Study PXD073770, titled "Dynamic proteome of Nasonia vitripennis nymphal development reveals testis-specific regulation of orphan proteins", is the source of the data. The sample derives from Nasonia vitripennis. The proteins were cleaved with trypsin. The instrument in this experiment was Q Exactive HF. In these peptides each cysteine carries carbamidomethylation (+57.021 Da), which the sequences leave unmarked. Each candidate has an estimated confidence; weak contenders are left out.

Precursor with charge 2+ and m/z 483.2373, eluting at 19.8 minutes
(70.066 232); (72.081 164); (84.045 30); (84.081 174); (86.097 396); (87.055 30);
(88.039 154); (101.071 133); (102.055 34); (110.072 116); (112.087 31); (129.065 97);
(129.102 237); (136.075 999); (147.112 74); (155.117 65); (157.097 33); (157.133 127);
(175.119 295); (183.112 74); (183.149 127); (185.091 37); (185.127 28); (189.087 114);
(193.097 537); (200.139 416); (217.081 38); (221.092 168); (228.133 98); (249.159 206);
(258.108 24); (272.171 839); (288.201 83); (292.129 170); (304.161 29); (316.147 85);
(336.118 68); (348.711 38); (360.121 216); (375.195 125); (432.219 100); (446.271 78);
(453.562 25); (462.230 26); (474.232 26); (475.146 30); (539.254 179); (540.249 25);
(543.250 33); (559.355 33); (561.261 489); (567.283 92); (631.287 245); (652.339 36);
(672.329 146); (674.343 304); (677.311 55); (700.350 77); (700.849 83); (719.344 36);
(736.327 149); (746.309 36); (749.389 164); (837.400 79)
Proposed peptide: GAYIEQER, probability 99%
Modifications: none | Error: -1.4 ppm | Matched intensity: 34% | Backbone bonds with an ion: 6 of 7 | Order not fixed by the main ion series: G1-A2
Interpreted peaks: 136.075 (immonium Y), 561.261 (y4), 86.097 (immonium L/I), 674.343 (y5), 175.119 (y1), 292.129 (b3), 101.071 (a2), 432.219 (y3), 129.065 (b2), 837.400 (y6), 102.055 (immonium E), 543.250 (y4-H2O), 112.087 (immonium R-NH3), 84.045 (immonium E-H2O), 304.161 (y2), 474.232 (prec-H2O(2+))